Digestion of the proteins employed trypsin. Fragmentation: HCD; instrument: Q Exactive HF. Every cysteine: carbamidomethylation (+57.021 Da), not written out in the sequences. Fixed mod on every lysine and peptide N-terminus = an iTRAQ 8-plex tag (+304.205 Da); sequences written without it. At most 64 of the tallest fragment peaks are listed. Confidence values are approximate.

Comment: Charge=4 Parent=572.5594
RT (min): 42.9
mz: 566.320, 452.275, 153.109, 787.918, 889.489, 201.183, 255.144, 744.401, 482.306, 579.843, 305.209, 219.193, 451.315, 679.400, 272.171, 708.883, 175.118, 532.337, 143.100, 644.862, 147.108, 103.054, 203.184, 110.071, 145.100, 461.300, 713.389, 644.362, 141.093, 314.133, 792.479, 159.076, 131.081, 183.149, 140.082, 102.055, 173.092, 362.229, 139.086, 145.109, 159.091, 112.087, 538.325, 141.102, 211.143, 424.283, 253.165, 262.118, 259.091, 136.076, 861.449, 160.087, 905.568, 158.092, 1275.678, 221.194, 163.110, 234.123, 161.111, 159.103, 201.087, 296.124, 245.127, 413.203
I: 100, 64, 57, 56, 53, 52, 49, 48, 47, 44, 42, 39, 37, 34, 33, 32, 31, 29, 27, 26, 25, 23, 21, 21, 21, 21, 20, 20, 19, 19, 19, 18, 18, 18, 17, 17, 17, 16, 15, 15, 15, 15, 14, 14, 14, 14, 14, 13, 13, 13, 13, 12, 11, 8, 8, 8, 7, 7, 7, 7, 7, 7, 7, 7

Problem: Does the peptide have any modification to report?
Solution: Negative.

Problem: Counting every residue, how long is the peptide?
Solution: It has 16 residues.

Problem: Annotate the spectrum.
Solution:
mz,ion
175.12,y(1)+ +R
272.17,y(2)+ +P
482.31,y(4)+ +PL
889.49,y(7)+ +PYF
579.84,y(9)++ +LR
644.36,y(10)++ +E
708.88,y(11)++ +E
744.40,y(12)++ +A
787.92,y(13)++ +S
861.45,y(14)++ +F
452.28,b(1)+ +F
566.32,b(2)+ +N
713.39,b(3)+ +F
158.09,y(1)-NH3+
255.14,y(2)-NH3+
424.28,a(1)+
538.33,a(2)+
131.08,internal-SA-CO
159.08,internal-SA
173.09,internal-AE-CO
183.15,internal-PL-CO
201.09,internal-AE
211.14,internal-PL
234.12,internal-NF-CO
245.13,internal-FP
259.09,internal-EE
262.12,internal-NF
102.06,imm(E)
112.09,imm(R-NH3)
136.08,imm(Y)
305.21,cleaved tag
644.86,y(10)++ M+1

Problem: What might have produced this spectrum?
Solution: FNFSAEELRPYFPLPR [99%]